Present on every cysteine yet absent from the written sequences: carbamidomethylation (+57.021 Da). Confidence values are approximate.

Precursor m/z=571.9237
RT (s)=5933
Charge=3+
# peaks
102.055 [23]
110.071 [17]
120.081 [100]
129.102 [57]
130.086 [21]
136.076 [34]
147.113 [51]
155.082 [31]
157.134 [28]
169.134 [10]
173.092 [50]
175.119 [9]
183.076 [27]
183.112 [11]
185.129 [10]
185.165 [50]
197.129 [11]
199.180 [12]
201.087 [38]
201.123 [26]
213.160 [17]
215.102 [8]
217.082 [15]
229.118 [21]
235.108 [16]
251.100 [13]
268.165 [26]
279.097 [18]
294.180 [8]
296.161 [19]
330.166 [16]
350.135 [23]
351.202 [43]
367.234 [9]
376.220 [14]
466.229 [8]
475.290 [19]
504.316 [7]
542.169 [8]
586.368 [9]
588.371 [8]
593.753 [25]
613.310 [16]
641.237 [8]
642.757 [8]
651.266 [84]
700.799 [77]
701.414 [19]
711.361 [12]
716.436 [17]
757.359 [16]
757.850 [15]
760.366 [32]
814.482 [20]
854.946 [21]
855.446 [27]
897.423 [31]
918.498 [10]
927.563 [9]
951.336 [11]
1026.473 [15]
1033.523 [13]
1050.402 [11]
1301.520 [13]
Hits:
- EAIVDCEHFFDGFK (99%)
Modifications: only the fixed ones; Molecular formula: C78H108N18O24S; Mass error: -0.7 ppm; Share of listed intensity explained: 60%; Bond coverage: 11 of 13; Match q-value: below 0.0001; Observed mass: 1712.749 Da; Stretches of unproven order: E1-A2
Peak annotations:
  147.11 y1+
  294.18 y2+
  351.20 y3+
  466.23 y4+
  760.37 y6+
  897.42 y7+
  1026.47 y8+
  593.75 y9++
  1301.52 y10+
  651.27 y10++
  700.80 y11++
  201.09 b2+
  129.10 y1-H2O+
  130.09 y1-NH3+
  642.76 y10-NH3++
  183.08 b2-H2O+
  296.16 b3-H2O+
  102.06 a1+
  173.09 a2+
  157.13 int(AI-CO)
  185.13 int(AI)
  185.17 int(IV-CO)
  213.16 int(IV)
  215.10 int(VD)
  542.17 int(DCEH)
  110.07 immonium H
  120.08 immonium F

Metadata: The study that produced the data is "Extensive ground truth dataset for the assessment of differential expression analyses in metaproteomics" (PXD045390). Cleaved with trypsin. The mass spectrometer used was Orbitrap Exploris 480, with HCD as the fragmentation method.